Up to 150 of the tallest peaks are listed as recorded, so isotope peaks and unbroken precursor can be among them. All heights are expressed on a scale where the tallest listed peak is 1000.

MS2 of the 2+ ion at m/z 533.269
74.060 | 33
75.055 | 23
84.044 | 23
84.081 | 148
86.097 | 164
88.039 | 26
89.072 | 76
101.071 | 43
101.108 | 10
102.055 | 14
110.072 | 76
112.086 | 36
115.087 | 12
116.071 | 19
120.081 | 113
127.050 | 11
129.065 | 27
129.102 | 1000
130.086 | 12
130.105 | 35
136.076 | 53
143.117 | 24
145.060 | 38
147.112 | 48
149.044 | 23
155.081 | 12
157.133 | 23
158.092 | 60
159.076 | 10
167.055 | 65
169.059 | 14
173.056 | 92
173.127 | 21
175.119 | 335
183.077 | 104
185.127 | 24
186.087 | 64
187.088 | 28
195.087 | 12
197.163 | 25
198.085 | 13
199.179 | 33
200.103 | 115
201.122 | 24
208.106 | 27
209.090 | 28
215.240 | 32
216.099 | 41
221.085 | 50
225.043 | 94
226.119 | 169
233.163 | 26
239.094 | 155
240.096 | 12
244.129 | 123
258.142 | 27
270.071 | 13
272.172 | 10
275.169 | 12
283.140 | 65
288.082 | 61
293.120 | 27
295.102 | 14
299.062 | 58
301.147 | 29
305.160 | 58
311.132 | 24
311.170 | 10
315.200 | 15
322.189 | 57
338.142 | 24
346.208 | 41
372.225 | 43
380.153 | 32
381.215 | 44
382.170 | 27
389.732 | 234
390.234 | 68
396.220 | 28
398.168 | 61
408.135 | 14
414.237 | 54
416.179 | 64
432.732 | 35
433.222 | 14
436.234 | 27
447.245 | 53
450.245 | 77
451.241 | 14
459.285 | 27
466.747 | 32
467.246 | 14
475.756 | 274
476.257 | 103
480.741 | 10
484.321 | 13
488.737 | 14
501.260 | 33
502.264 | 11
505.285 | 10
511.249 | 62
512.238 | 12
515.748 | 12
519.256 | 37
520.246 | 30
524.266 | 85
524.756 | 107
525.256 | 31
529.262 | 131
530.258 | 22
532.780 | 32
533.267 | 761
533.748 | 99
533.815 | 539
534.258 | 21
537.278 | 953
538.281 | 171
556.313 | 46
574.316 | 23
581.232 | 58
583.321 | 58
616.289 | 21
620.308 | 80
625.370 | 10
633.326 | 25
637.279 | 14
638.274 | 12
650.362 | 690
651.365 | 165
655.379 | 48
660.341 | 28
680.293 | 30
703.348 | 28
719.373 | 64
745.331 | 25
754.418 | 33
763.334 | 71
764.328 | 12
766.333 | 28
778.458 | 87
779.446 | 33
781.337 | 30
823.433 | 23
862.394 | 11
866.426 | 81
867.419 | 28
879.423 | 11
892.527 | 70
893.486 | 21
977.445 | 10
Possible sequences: {"DGDKISQFR": "99%"}
Elemental formula: C45H72N14O16
Share of listed intensity explained: 54%
Bonds covered: 8 of 8
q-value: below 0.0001
Source protein: Flavin reductase like domain-containing protein (FRAAL3430, Q0RK84)
Taxon: Frankia alni
Stretches of unproven order: none
Matched peaks:
537.278	y4
533.267	parent^2
650.362	y5
175.119	y1
475.756	y8^2
389.732	y6^2
538.281	y4+i
651.365	y5+i
86.097	immonium L/I
84.081	immonium K-NH3
529.262	b5
244.129	internal DK
120.081	immonium F
524.756	parent-NH3^2
476.257	y8^2+i
173.056	b2
778.458	y6
524.266	parent-H2O^2
450.245	y3
390.234	y6^2+i
416.179	b4
511.249	b5-H2O
288.082	b3
398.168	b4-H2O
158.092	y1-NH3
305.160	y2-NH3
322.189	y2
414.237	internal GDKI
447.245	y7^2
381.215	y6-NH3^2
101.071	immonium Q
216.099	internal SQ
145.060	a2
112.086	immonium R-NH3
466.747	y8-H2O^2
525.256	parent-NH3^2+i
88.039	a1
201.122	internal IS
84.044	immonium Q-NH3
173.127	internal IS-CO
893.486	y7
616.289	b6
467.246	y8-H2O^2+i
433.222	y3-NH3
270.071	b3-H2O
512.238	b5-NH3
101.108	immonium K

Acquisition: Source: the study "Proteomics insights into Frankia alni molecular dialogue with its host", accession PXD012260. Species of origin: Frankia alni ACN14a. Experimental condition: strain: ACN14a. Proteolysis: trypsin. The mass spectrometer used for acquisition was Q Exactive.